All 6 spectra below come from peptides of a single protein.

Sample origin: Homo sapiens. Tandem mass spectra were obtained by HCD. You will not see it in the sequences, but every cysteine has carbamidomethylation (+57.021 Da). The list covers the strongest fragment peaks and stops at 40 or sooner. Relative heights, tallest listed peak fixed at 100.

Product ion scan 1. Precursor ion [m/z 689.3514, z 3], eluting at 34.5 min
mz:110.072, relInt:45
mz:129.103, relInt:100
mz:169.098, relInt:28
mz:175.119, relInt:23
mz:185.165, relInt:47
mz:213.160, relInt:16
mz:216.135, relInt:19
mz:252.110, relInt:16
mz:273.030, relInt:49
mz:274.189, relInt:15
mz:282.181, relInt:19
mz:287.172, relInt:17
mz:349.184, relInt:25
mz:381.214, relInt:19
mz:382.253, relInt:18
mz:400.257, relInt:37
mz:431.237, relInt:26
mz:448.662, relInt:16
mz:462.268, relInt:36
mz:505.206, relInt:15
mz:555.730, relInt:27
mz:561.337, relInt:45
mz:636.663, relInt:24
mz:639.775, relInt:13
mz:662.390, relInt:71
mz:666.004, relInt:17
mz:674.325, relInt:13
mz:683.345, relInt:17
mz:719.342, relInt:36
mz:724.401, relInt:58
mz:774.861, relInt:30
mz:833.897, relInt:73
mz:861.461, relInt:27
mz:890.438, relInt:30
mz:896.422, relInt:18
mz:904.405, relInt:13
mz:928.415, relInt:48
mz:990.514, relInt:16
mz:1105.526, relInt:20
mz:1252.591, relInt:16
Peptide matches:
- ASKITQGQFDEHYVLSSR - 99%
Explained peaks: imm H 110.07, y1+ 175.12, int. VL-CO 185.17, int. VL 213.16, int. SK 216.14, b3+ 287.17, y3+ 349.18, b4+ 400.26, y7++ 431.24, y4+ 462.27, y5+ 561.34, y16+++ 636.66, p-H2O+++ 683.35, y12++ 719.34, y6+ 724.40, y13-NH3++ 774.86, y14++ 833.90, y7+ 861.46, y15++ 890.44, y9+ 1105.53, y10+ 1252.59

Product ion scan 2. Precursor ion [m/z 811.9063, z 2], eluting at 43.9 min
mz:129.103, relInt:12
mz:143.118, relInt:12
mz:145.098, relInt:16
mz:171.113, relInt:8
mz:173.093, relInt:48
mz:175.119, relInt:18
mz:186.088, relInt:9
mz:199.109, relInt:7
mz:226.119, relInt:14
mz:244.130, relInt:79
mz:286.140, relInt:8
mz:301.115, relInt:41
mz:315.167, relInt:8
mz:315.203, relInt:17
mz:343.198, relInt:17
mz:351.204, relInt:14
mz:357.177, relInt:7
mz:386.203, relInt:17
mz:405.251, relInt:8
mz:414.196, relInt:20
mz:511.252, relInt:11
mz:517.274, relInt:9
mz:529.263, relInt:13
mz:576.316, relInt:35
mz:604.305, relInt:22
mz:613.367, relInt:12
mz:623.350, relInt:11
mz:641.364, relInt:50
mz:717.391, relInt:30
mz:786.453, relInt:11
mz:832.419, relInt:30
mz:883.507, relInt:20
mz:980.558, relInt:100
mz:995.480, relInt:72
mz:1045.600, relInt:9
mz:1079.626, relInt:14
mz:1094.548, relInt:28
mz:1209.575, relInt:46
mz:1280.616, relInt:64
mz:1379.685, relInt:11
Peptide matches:
- TAAVADVYDISNIDR - 99%
Explained peaks: int. AV-CO 143.12, a2+ 145.10, int. AV 171.11, b2+ 173.09, y1+ 175.12, b3-H2O+ 226.12, b3+ 244.13, int. VAD 286.14, int. ISN 315.17, a4+ 315.20, b4+ 343.20, int. AVAD 357.18, y3-NH3+ 386.20, b6-H2O+ 511.25, y4+ 517.27, b6+ 529.26, y5+ 604.31, y6+ 717.39, y7+ 832.42, y8+ 995.48, y9+ 1094.55, y10+ 1209.58, y11+ 1280.62, y12+ 1379.69
Another precursor seems to contribute: GQDIKVPPPLPQFGK (2+, m/z 810.96): b2+ 186.09, b3+ 301.12, y3+ 351.20, b4+ 414.20, y5+ 576.32, b6+ 641.36, y7+ 786.45, y8+ 883.51, y9+ 980.56, b10+ 1045.60, y10+ 1079.63

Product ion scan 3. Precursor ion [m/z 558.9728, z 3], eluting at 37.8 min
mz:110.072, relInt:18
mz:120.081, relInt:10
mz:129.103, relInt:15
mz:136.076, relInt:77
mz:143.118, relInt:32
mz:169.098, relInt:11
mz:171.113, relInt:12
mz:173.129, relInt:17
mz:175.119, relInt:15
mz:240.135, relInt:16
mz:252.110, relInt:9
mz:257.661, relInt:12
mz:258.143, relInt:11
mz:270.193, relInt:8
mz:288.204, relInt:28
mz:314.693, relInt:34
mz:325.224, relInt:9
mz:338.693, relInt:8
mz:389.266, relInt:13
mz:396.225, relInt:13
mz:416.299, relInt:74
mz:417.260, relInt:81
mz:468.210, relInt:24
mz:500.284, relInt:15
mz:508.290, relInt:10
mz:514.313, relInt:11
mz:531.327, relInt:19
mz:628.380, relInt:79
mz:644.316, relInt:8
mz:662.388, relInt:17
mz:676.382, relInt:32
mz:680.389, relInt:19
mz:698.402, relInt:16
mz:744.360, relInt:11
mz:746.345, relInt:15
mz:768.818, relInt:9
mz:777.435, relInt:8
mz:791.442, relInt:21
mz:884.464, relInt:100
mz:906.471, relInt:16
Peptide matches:
- RLFPPSADYPDLRK - 99%
Explained peaks: imm F 120.08, y1-H2O+ 129.10, imm Y 136.08, b4++ 257.66, b2+ 270.19, y5++ 314.69, a3+ 389.27, y6++ 396.23, y3+ 416.30, b3+ 417.26, int. PPSAD 468.21, b4+ 514.31, y4+ 531.33, y5+ 628.38, b6-H2O+ 680.39, b6+ 698.40, y6+ 791.44, b8+ 884.46, y7+ 906.47

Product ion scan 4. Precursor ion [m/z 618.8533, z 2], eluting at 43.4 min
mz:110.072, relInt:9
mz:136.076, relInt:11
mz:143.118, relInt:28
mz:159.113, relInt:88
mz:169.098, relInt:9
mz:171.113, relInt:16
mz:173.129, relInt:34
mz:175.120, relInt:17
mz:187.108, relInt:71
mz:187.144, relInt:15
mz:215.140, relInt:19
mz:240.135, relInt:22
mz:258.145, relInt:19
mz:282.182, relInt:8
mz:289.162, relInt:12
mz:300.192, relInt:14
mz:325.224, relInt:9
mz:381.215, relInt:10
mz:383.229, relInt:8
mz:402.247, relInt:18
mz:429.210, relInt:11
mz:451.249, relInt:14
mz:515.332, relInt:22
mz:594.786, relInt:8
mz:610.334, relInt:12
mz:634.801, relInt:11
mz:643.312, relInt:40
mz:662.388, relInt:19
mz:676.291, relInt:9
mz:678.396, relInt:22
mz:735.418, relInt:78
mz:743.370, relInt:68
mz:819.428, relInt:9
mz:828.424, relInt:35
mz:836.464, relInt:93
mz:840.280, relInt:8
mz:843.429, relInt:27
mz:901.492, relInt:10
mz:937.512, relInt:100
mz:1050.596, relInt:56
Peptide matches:
- SVLTTGYLLNR - 99%
Explained peaks: imm Y 136.08, a2+ 159.11, b2-H2O+ 169.10, y1+ 175.12, b2+ 187.11, int. LT-CO 187.14, int. LT 215.14, b3-H2O+ 282.18, y2+ 289.16, b3+ 300.19, b4-H2O+ 383.23, y3+ 402.25, y4+ 515.33, p-NH3++ 610.33, y5+ 678.40, y6+ 735.42, y7+ 836.46, y8+ 937.51, y9+ 1050.60

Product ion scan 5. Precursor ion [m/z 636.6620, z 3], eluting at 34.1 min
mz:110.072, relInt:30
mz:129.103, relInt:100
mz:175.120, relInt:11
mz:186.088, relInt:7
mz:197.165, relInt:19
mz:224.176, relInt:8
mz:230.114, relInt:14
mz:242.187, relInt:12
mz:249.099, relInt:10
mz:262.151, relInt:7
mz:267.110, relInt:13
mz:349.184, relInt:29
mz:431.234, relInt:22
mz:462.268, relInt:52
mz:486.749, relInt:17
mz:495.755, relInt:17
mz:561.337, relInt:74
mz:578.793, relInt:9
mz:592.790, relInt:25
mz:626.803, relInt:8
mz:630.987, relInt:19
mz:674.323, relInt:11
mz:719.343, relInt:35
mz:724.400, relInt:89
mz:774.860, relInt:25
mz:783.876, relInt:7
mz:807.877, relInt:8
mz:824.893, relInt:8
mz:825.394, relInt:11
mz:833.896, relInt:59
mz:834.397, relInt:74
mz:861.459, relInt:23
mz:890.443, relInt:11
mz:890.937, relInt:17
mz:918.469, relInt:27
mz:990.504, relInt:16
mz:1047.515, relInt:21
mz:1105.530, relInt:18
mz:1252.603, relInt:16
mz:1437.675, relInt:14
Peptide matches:
- KITQGQFDEHYVLSSR - 99%
Explained peaks: imm H 110.07, y1+ 175.12, int. QG 186.09, b2-H2O+ 224.18, int. TQ 230.11, b2+ 242.19, int. EH-H2O 249.10, y2+ 262.15, int. EH 267.11, y3+ 349.18, y7++ 431.23, y4+ 462.27, y8-H2O++ 486.75, y8++ 495.76, y5+ 561.34, b10++ 592.79, y10++ 626.80, p-NH3+++ 630.99, b11++ 674.32, y12++ 719.34, y6+ 724.40, y13-NH3++ 774.86, y14-H2O++ 824.89, y14-H2O++ isotope 825.39, y14++ 833.90, y14++ isotope 834.40, y7+ 861.46, y15++ 890.44, y15++ isotope 890.94, b8+ 918.47, y8+ 990.50, b9+ 1047.52, y9+ 1105.53, y10+ 1252.60, y12+ 1437.68

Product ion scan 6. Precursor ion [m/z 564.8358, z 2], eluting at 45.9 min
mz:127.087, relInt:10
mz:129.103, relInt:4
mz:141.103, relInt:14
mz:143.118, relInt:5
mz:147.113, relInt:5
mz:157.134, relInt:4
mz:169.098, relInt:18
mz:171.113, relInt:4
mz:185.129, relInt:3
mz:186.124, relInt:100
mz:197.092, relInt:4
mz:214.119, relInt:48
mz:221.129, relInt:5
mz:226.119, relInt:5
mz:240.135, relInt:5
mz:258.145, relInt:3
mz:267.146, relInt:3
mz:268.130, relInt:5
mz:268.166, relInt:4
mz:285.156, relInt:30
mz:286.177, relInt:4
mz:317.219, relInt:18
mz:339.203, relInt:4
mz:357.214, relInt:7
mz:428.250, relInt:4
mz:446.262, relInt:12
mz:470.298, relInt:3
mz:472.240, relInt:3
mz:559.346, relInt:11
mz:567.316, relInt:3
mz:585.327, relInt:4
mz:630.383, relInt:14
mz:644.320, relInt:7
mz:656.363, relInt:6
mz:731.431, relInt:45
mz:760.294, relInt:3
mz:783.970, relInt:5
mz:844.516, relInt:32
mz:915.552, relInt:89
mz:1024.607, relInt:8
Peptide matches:
- NVAITALEGLK - 99%
Explained peaks: y1-H2O+ 129.10, int. VA-CO 143.12, y1+ 147.11, int. AI-CO 157.13, int. VA 171.11, int. AI 185.13, a2+ 186.12, b2-NH3+ 197.09, b2+ 214.12, b3-H2O+ 267.15, b3-NH3+ 268.13, int. AIT-H2O 268.17, b3+ 285.16, int. AIT 286.18, y3+ 317.22, y7-H2O++ 357.21, y4-H2O+ 428.25, y4+ 446.26, y5+ 559.35, y6+ 630.38, y7+ 731.43, y8+ 844.52, y9+ 915.55

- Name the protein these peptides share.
  Creatine kinase S-type, mitochondrial (CKMT2, P17540).

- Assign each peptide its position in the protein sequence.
  SVLTTGYLLNR (24-34), RLFPPSADYPDLRK (46-59), ASKITQGQFDEHYVLSSR (147-164), KITQGQFDEHYVLSSR (149-164), NVAITALEGLK (190-200), TAAVADVYDISNIDR (361-375).

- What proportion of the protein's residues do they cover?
  16%, that is 69 of 419 residues.